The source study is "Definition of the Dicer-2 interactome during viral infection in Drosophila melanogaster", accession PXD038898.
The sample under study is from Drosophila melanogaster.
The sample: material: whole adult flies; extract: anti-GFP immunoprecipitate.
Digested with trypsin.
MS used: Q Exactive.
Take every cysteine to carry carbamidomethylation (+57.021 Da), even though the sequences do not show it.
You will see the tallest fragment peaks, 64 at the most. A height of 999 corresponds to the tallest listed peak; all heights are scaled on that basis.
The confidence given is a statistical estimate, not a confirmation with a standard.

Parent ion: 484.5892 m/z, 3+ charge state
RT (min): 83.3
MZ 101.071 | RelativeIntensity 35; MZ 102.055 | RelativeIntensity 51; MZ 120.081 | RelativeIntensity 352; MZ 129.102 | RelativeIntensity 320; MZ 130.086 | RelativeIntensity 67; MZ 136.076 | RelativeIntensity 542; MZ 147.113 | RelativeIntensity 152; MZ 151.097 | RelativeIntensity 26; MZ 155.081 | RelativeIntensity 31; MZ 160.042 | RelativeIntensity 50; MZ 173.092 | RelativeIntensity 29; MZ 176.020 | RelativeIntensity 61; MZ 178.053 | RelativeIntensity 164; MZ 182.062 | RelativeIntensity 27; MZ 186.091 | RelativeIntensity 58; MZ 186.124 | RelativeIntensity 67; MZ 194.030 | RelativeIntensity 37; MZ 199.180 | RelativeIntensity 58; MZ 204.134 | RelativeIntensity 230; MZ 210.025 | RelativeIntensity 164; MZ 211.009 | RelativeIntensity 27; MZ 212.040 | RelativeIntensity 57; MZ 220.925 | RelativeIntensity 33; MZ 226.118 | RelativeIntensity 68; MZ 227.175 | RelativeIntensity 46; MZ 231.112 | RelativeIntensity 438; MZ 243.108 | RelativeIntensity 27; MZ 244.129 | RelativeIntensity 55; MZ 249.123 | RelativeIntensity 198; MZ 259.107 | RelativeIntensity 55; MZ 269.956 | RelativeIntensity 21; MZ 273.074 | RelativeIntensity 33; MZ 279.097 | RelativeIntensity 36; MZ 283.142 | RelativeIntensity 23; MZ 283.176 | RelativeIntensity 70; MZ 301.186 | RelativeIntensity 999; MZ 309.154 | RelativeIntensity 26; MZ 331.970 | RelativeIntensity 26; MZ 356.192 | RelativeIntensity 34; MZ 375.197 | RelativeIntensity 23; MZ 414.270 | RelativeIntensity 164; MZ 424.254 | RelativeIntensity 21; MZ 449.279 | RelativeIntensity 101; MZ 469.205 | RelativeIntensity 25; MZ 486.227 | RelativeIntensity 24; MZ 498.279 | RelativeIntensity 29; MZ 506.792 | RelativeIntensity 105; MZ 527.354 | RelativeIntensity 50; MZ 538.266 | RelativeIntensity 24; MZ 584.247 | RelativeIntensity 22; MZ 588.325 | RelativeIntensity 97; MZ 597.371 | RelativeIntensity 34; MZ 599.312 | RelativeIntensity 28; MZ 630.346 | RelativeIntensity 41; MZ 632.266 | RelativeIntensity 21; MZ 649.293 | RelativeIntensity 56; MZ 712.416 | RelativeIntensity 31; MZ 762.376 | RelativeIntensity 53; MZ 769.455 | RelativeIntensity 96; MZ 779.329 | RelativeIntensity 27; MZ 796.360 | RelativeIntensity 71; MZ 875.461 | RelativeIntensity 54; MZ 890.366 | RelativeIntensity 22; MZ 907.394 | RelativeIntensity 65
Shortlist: {"EFYDKGGQILPGK": "very high, 99%"}
Modified residues: none
Formula: C67H102N16O20
Calculated monoisotopic mass: 1450.7456 Da
Matched intensity: 69%
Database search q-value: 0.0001
Source protein: RNA polymerase II transcriptional coactivator (Ssb-c31a, Q9VLR5)
Observed mass: 1450.746 Da
Stretches of unproven order: E1-F2, G6-Q8
Explained peaks: 101.071 Imm-Q, 102.055 a1, 120.081 Imm-F, 129.102 y1-H2O, 130.086 y1-NH3, 136.076 Imm-Y, 147.113 y1, 151.097 y3^2, 155.081 PG internal, 186.124 y2-H2O, 199.180 IL-CO internal, 204.134 y2, 227.175 IL internal, 243.108 GGQ internal, 244.129 DK internal, 249.123 a2, 259.107 b2-H2O, 279.097 YD internal, 283.176 y3-H2O, 301.186 y3, 356.192 GGQI internal, 414.270 y4, 449.279 y9^2, 498.279 y10-NH3^2, 506.792 y10^2, 527.354 y5, 588.325 y11^2, 769.455 y8, 779.329 b7-H2O, 907.394 b8-H2O